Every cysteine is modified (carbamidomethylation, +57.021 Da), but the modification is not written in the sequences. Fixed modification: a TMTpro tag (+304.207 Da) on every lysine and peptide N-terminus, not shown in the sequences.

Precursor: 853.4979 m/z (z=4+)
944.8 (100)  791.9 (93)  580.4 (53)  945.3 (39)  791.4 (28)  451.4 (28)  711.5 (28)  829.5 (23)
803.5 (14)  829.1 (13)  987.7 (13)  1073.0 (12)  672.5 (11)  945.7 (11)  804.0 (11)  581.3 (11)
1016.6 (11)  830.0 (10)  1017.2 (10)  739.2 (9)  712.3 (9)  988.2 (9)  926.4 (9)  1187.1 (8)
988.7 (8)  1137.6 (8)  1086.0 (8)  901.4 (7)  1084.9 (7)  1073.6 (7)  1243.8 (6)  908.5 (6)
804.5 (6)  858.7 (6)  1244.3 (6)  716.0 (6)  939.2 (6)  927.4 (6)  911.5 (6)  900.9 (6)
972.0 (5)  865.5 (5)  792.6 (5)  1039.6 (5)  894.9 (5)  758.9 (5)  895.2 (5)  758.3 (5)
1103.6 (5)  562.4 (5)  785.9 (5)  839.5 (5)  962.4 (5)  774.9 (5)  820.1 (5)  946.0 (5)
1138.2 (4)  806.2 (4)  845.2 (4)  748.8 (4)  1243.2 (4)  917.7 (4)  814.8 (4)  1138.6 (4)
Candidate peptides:
1. VGNLTVVGKEPESILQVLSQMEK | near certain, 99%
Mods: only the fixed ones
Molecular formula: C133[13C]21H263N31[15N]6O45S
Theoretical neutral mass: 3409.9676 Da
Precursor mass error: -1.5 ppm
Matched intensity: 29%
Source protein: Aspartate aminotransferase, cytoplasmic (GOT1, P17174)
Location: 268-290
Species: Homo sapiens
Precursor neutral mass: 3409.962 Da
Fragment assignments: 451.4 [y1], 580.4 [y2], 711.5 [y3], 839.5 [y4], 926.4 [y5], 1039.6 [y6], 987.7 [b7], 739.2 [b9(2+)], 803.5 [b10(2+)], 1073.0 [b15(2+)], 1187.1 [b17(2+)], 562.4 [y2-H2O], 1016.6 [b14(2+) or a8], 581.3 [y2+i], 712.3 [y3+i], 927.4 [y5+i]

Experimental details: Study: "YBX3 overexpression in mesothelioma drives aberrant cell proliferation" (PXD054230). The origin of the sample is Homo sapiens. Recorded for this sample: material: cultured cells; mixed conditions: mesothelioma patient-derived cell lines 7T, 8T, 13T and healthy primary control cells. The proteins underwent trypsin digestion. Data were collected with CID fragmentation on Orbitrap Fusion Lumos. Expect fragment mass errors of up to 0.5 m/z.